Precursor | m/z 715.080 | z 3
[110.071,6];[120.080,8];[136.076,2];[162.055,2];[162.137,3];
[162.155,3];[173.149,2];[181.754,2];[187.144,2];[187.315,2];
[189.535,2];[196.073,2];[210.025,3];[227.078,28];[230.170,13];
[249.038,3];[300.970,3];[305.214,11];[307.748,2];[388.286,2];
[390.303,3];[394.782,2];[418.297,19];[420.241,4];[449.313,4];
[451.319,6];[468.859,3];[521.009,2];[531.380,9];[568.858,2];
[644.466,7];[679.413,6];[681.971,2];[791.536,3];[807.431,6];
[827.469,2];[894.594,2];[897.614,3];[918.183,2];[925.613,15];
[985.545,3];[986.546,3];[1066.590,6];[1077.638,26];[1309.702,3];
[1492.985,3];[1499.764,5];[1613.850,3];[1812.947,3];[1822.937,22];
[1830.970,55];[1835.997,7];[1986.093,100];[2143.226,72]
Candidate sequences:
#1 [TMTpro]-LILFC[Carbamidomethyl]DIERPMK[TMTpro], probability 0.99
Mods: a TMTpro tag on the N-terminus, carbamidomethylation on C5 and a TMTpro tag on K12; Theoretical neutral mass: 2142.2190 Da; Share of listed intensity explained: 35%; Cleavages seen: 7 of 11; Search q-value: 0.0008; Measured neutral mass: 2142.218 Da; Order taken from the database: C5-D6, I7-R9, P10-M11
Assigned peaks: immonium F = 120.080; tag ion = 305.214; a_1 = 390.303; b_1 = 418.297; y_1 = 451.319; b_2 = 531.380; b_3 = 644.466; y_3 = 679.413; b_4 = 791.536; b_6 = 1066.590; y_6 = 1077.638; y_9 = 1499.764; p = 2143.226

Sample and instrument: Proteins were subjected to digestion with trypsin. Instrument of acquisition: Orbitrap Exploris 480. Note that fragments of known charge are reported as if singly charged.